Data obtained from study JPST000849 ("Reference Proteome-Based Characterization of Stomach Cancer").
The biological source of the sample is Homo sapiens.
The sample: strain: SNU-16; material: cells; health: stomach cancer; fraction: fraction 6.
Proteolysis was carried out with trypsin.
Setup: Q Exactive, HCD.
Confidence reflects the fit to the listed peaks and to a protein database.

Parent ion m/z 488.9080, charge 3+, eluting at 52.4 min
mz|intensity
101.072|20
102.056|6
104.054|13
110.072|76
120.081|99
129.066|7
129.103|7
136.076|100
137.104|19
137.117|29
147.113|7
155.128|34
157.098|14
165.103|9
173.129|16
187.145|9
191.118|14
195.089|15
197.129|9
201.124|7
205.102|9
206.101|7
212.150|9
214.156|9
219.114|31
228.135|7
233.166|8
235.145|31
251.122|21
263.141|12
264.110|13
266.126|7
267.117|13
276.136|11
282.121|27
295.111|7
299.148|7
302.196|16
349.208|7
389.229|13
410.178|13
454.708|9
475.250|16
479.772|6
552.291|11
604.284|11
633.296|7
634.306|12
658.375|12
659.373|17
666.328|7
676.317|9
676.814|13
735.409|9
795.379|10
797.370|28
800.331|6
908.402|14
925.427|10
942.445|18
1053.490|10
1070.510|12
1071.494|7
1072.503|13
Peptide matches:
- LSGHQFENYSFK[Label:13C(6)15N(2)] [99%]
Mods: a heavy SILAC label on K12; Formula: C61[13C]6H93N15[15N]2O20; Calculated monoisotopic mass: 1463.6925 Da; Backbone bonds with an ion: 11 of 11; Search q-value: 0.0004; Protein: Insulin-like growth factor 2 mRNA-binding protein 2 (IGF2BP2, Q9Y6M1); Residues: 140-151; Taxon: Homo sapiens; Neutral mass: 1463.702 Da
Peaks accounted for:
101.07,imm. Q
102.06,imm. E
110.07,imm. H
120.08,imm. F
136.08,imm. Y
137.12,y1-H2O
155.13,y1
173.13,a2
195.09,int GH
201.12,b2
264.11,int SGH-H2O
266.13,int HQ
276.14,int QF
282.12,int SGH
302.20,y2
389.23,y3
410.18,int SGHQ
552.29,y4
604.28,y9++
666.33,y5
676.32,y11++
676.81,y11++ isotope
795.38,y6
925.43,y7-NH3
942.45,y7
1053.49,y8-NH3
1070.51,y8